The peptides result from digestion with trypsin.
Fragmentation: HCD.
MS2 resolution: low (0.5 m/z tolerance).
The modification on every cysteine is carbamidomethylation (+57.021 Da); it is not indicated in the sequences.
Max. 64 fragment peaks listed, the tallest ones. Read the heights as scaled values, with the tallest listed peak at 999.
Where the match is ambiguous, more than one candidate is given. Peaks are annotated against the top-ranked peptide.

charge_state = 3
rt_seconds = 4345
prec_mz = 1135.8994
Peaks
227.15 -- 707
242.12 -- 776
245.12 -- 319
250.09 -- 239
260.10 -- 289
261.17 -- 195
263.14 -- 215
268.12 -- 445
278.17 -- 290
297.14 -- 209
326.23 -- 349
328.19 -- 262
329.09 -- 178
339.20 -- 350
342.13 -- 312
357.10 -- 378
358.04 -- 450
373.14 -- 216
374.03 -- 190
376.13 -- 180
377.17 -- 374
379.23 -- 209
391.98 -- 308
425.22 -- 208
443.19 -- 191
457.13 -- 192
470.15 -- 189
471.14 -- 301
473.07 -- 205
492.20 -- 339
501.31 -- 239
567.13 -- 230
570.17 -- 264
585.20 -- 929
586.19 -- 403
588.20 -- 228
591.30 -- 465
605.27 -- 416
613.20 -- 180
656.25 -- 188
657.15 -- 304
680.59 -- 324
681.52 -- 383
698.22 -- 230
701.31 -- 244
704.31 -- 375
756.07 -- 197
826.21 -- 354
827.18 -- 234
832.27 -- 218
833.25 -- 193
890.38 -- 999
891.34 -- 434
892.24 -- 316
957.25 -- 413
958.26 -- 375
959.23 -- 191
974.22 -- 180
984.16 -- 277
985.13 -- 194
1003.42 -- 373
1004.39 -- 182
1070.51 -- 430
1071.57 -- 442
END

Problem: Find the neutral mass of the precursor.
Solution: Subtract 1.00728 from the m/z and multiply the result by 3: 3404.676 Da.

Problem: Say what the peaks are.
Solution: 242.12 is b3+, 260.10 is y2-H2O+, 278.17 is y2+, 373.14 is b4+, 377.17 is y3+, 492.20 is y4+, 501.31 is b5+, 588.20 is y5-NH3+, 605.27 is y5+, 704.31 is y6+, 890.38 is y8+, 891.34 is y8+ isotope, 1003.42 is y9+, 1004.39 is y9+ isotope, 1070.51 is b10+

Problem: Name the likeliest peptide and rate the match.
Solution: GLAMKPEVMLFDEPTSALDPEMIGEVLDVMK [99%]

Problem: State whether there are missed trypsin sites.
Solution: None.